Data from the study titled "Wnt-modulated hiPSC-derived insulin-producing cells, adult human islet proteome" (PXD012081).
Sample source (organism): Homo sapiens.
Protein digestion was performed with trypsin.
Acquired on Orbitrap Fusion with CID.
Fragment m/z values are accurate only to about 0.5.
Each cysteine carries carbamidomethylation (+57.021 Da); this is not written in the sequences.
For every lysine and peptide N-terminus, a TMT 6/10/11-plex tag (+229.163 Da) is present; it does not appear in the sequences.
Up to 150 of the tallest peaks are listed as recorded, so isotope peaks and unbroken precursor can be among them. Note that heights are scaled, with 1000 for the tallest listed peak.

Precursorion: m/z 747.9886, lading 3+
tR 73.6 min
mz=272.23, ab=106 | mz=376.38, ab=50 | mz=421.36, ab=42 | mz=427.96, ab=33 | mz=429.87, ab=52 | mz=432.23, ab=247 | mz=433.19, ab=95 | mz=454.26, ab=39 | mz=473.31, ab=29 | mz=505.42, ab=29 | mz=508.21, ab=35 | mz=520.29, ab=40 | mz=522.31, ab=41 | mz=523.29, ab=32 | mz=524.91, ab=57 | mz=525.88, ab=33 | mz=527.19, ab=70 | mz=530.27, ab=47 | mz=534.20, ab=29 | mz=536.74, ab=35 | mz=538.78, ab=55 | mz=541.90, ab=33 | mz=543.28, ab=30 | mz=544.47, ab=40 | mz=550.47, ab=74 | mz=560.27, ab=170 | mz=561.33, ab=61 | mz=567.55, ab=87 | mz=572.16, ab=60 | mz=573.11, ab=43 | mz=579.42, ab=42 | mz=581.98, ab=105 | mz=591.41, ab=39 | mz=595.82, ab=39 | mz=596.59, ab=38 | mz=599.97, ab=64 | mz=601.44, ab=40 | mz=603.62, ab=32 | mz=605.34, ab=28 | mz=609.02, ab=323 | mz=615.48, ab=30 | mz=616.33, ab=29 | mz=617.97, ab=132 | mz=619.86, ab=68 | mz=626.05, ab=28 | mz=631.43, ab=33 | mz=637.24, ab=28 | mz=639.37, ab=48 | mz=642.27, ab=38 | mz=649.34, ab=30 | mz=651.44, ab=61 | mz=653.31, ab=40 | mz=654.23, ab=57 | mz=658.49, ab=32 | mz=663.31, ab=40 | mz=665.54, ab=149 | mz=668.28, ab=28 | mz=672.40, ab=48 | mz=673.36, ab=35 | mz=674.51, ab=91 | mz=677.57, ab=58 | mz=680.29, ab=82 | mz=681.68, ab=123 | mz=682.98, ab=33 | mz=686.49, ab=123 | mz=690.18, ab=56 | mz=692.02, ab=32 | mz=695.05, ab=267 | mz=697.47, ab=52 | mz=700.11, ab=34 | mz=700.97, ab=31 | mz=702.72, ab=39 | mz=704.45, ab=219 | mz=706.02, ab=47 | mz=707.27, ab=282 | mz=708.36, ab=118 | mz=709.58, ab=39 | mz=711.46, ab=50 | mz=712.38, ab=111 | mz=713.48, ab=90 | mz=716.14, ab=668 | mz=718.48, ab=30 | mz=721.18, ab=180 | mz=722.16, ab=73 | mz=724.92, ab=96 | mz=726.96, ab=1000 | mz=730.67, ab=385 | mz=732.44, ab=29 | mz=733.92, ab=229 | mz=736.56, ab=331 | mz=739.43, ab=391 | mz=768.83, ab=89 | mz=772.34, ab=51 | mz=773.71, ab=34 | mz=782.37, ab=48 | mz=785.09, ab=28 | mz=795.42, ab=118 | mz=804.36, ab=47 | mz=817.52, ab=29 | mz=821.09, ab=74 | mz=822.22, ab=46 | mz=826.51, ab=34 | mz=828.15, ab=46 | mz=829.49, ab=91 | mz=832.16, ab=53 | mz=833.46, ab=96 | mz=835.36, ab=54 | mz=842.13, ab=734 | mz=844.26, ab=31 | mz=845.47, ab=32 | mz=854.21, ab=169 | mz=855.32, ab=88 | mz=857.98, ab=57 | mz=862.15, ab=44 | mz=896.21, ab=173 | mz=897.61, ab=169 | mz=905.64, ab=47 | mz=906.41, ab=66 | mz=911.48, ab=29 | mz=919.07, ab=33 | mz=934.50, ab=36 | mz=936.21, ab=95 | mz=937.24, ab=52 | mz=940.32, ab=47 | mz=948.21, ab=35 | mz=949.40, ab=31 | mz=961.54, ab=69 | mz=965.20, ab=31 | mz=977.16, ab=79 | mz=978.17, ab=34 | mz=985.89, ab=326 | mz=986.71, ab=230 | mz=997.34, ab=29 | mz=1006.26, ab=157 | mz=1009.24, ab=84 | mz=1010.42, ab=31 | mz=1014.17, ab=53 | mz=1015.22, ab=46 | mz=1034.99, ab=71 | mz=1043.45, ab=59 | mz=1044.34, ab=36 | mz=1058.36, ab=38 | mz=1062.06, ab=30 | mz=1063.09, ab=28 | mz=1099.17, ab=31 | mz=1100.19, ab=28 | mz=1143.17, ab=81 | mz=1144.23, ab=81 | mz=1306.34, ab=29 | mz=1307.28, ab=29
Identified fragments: y2 at 272.23, y3 at 432.23, y3 isotope at 433.19, b2 at 522.31, y4 at 560.27, y10^2 at 695.05, y5 or b4 at 707.27, b11^2 at 842.13, b5 at 854.21, b5 isotope at 855.32, y7 at 936.21, y7 isotope at 937.24, b13^2 at 985.89
Leading candidate: YEGQFCEYDNFQCPR
Posterior probability: 0.90
Modifications: only the fixed ones
Elemental formula: C95[13C]4H137N24[15N]O31S2
Calculated mass: 2240.9458 Da
Share of listed intensity explained: 20%
Bond coverage: 6 of 14
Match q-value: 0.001
Protein: Integrin beta-4 (ITGB4, P16144)
Precursor neutral mass: 2240.944 Da